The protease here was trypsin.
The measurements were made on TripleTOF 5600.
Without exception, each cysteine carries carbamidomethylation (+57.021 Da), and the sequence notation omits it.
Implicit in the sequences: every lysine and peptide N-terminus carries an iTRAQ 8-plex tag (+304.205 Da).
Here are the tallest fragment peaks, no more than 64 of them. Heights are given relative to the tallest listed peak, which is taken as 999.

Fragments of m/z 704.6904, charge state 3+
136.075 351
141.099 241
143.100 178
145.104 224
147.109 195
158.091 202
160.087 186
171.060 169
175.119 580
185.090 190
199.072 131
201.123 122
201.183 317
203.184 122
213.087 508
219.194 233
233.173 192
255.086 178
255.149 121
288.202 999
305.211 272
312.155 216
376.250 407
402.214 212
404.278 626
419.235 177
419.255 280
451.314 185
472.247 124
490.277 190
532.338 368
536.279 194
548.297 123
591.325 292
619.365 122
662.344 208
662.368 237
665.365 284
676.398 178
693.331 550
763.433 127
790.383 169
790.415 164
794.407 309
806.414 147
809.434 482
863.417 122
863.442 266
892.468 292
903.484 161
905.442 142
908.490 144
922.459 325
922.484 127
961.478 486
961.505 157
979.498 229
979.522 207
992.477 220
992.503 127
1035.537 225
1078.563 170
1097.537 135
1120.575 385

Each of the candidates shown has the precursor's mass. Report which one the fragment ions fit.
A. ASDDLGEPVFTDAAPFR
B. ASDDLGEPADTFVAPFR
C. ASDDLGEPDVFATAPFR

ASDDLGEPDVFATAPFR, option C.

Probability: 99%
Fragment ions: 158.091 = y1-17 | 175.119 = y1 | 305.211 = whole tag | 312.155 = internal PDV | 376.250 = b1 | 402.214 = y3-17 | 419.235 = y3 | 490.277 = y4 | 591.325 = y5 | 662.368 = y6 | 693.331 = b4 | 806.414 = b5 | 809.434 = y7 | 863.442 = b6 | 908.490 = y8 | 992.477 = b7 | 1120.575 = y10